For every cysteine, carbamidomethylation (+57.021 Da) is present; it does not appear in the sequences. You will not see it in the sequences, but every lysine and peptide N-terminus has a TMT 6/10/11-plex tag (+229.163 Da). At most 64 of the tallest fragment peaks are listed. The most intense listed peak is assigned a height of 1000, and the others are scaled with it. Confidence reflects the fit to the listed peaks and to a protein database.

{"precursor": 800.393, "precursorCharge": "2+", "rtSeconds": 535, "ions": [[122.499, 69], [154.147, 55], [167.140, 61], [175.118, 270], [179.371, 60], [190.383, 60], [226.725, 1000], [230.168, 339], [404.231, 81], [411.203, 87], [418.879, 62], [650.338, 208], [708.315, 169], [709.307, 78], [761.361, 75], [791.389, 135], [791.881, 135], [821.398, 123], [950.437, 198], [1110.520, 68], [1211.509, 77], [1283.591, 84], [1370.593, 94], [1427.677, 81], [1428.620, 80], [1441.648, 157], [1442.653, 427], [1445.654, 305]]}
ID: SSSGCLESSSITR 0.99
Molecular formula: C60[13C]4H111N18[15N]O26S
Theoretical neutral mass: 1598.7773 Da
Explained intensity: 39%
Backbone bonds with an ion: 6 of 12
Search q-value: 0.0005
Precursor neutral mass: 1598.771 Da
Peak identities: 175.118 [y1], 650.338 [y6], 1283.591 [y12], 404.231 [b2], 708.315 [b5], 821.398 [b6], 950.437 [b7], 791.389 [prec-H2O++], 791.881 [prec-NH3++], 230.168 [cleaved tag], 709.307 [b5 M+1]

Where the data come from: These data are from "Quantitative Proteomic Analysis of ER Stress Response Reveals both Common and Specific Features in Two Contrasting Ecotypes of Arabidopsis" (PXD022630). The biological source of the sample is Arabidopsis thaliana. Conditions of this sample: material: whole seedlings. Digestion protease: trypsin. The mass spectrometer used was Q Exactive, with HCD as the fragmentation method.